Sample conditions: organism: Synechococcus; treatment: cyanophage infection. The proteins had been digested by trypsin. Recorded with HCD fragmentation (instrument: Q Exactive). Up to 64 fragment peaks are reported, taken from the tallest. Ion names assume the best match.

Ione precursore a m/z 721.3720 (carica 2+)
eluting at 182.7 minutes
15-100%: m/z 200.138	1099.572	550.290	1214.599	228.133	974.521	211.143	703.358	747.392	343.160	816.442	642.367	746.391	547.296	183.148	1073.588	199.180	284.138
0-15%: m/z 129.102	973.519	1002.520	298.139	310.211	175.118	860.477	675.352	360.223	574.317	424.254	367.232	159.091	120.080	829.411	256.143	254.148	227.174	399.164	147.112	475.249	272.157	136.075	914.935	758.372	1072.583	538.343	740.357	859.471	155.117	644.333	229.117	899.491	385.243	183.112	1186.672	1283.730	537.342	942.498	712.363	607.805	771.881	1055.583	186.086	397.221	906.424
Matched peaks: 129.102 = y1-H2O; 147.112 = y1; 159.091 = immonium W; 200.138 = a2; 228.133 = b2; 229.117 = internal LD; 256.143 = internal PW-CO; 284.138 = internal PW; 343.160 = b3; 360.223 = y4; 397.221 = internal PWI; 399.164 = internal DPW; 475.249 = y5; 550.290 = y10^2; 574.317 = y6; 607.805 = y11^2; 703.358 = y7; 712.363 = p-H2O^2; 740.357 = internal PWIEVD; 816.442 = y8; 1002.520 = y9; 1099.572 = y10; 1214.599 = y11
Assignment: (cam)-GLDPWIEVDGGVK
Reliability: 0.60
Close rivals: other (prob. 0.40)